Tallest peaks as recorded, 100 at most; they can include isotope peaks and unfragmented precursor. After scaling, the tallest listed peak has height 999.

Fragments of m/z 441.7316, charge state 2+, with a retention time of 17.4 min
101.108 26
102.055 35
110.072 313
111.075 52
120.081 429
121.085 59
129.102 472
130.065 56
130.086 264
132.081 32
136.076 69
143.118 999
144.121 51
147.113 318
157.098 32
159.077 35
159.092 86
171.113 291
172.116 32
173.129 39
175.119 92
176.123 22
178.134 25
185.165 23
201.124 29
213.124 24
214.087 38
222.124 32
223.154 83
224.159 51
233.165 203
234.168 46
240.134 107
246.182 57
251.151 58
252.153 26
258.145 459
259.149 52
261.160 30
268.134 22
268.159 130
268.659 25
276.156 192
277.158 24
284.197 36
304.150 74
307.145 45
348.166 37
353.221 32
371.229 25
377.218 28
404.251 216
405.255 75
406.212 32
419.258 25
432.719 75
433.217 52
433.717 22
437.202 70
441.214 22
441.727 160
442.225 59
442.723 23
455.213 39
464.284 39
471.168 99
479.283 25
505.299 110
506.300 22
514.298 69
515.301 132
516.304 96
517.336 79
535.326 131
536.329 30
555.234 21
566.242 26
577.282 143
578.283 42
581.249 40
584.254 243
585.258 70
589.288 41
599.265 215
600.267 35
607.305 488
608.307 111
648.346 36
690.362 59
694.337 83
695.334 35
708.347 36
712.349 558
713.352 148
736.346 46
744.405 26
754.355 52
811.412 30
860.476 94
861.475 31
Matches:
1) AVLSVDEK with a sodium ion in place of a proton (+21.982 Da) (unlocalised) (prob. 90%)
Protein: Alpha-1-antitrypsin homolog (LOC106608112, A0A1S3SAE4); Taxon: Salmo salar; Measured neutral mass: 881.449 Da
Assignments: 101.108 K immonium | 102.055 E immonium | 129.102 y1-H2O | 130.086 y1-NH3 | 143.118 a2 | 144.121 a2 iso1 | 147.113 y1 | 171.113 b2 | 172.116 b2 iso1 | 173.129 int. LS-CO | 201.124 int. LS | 258.145 y2-H2O | 259.149 y2-H2O iso1 | 276.156 y2 | 277.158 y2 iso1 | 284.197 b3 | 348.166 y6-NH3++ | 353.221 b4-H2O | 371.229 b4 | 406.212 y7++ | 437.202 int. LSVD[Cation:Na] | 581.249 y5-H2O | 599.265 y5 | 600.267 y5 iso1 | 607.305 b6 | 608.307 b6 iso1 | 694.337 y6-H2O | 695.334 y6-H2O iso1 | 712.349 y6 | 713.352 y6 iso1 | 736.346 b7 | 811.412 y7

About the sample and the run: Species sampled: Salmo salar. Recorded for this sample: material: blood serum. Proteolysis was carried out with trypsin. Measured on Q Exactive (HCD).